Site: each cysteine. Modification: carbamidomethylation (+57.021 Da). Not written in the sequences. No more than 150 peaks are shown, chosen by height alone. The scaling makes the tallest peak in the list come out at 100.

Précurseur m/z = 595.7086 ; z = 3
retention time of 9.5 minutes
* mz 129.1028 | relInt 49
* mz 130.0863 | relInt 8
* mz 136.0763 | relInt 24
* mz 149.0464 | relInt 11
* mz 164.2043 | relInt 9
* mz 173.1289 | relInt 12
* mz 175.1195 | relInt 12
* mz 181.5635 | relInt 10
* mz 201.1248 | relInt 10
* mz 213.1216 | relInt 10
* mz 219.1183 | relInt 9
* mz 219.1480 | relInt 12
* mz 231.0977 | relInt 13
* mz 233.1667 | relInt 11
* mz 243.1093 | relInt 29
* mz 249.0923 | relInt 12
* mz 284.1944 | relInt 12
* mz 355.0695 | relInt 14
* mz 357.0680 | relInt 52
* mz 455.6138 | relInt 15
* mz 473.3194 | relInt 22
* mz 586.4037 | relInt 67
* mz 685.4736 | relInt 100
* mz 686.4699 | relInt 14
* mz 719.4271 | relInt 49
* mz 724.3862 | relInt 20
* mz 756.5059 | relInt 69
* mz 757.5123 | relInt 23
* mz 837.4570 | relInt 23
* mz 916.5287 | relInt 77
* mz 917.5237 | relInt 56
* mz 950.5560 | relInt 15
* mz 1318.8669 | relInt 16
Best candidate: VFGRLITEIAVLLRGK
Confidence in the match: good, 90%
Alternatives: none found
Elemental formula: C83H145N23O20
Theoretical neutral mass: 1784.1036 Da
Precursor mass error: +0.2 ppm
Intensity explained: 51%
Bonds covered: 5 of 15
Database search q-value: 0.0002
Species: Helicobacter pylori
Ion assignments: 129.1028 y1-H2O, 130.0863 y1-NH3, 219.1480 a2, 231.0977 int. TE, 284.1944 int. IAV, 473.3194 y4, 586.4037 y5, 685.4736 y6, 756.5059 y7, 757.5123 y7 13C, 916.5287 b8

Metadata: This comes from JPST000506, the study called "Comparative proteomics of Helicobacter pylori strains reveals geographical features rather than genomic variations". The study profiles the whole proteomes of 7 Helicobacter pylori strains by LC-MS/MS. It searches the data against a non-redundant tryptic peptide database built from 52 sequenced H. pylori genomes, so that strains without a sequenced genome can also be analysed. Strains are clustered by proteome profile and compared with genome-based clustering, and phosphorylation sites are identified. Conditions of this sample: organism: Helicobacter pylori. Proteolytic enzyme: trypsin.